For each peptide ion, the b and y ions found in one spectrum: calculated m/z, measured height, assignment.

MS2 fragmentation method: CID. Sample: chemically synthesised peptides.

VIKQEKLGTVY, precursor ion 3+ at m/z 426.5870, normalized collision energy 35
171.13 1 b3 2+
182.08 35 y1
213.16 7 b2
235.16 1 b4 2+
281.15 1 y2
341.25 1 b3
363.73 1 b6 2+
382.20 1 y3
405.22 1 y7 2+
420.27 1 b7 2+
439.22 1 y4
448.78 1 b8 2+
469.25 1 y8 2+
469.31 1 b4
499.31 10 b9 2+
533.30 16 y9 2+
548.84 100 b10 2+
552.30 1 y5
589.84 6 y10 2+
598.36 5 b5
680.40 1 y6
726.45 1 b6
809.44 1 y7
839.53 1 b7
937.50 1 y8
997.60 1 b9

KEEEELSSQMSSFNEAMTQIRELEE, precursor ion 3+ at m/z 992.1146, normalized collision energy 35
277.10 1 y2
323.14 1 b5 2+
338.17 1 y5 2+
387.19 1 b3
390.19 1 y3
423.20 1 b7 2+
458.74 1 y7 2+
466.71 1 b8 2+
509.26 1 y8 2+
516.23 3 b4
519.23 4 y4
596.26 1 b10 2+
610.30 1 y10 2+
639.78 4 b11 2+
645.27 5 b5
675.33 47 y5
683.30 3 b12 2+
758.36 12 b6
788.41 29 y6
805.38 10 y13 2+
813.85 9 b14 2+
845.39 14 b7
848.90 7 y14 2+
878.37 19 b15 2+
892.41 15 y15 2+
913.89 15 b16 2+
916.47 12 y7
932.42 7 b8
957.93 7 y16 2+
979.41 13 b17 2+
1017.52 25 y8
1021.96 6 y17 2+
1029.94 10 b18 2+
1060.48 8 b9
1065.48 7 y18 2+
1093.96 25 b19 2+
1108.99 7 y19 2+
1148.56 14 y9
1150.51 45 b20 2+
1165.54 7 y20 2+
1191.52 9 b10
1219.60 14 y10
1228.56 33 b21 2+
1230.06 15 y21 2+
1278.55 6 b11
1293.08 40 b22 2+
1348.64 4 y11
1349.62 100 b23 2+
1365.58 3 b12
1414.14 31 b24 2+
1423.62 1 y24 2+
1462.68 6 y12
1512.65 3 b13
1609.75 4 y13
1626.70 1 b14
1696.78 1 y14
1755.74 1 b15
1783.82 1 y15
1826.77 1 b16

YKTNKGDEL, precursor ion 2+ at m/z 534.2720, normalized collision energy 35
261.14 2 y2
281.15 1 y5 2+
292.17 35 b2
338.17 1 y6 2+
346.69 1 b6 2+
376.17 1 y3
393.21 5 b3
404.20 3 b7 2+
433.19 2 y4
452.74 17 y8 2+
468.72 36 b8 2+
507.26 3 b4
561.29 4 y5
635.35 8 b5
675.33 12 y6
692.37 2 b6
776.38 100 y7
807.40 13 b7
904.47 2 y8
936.44 4 b8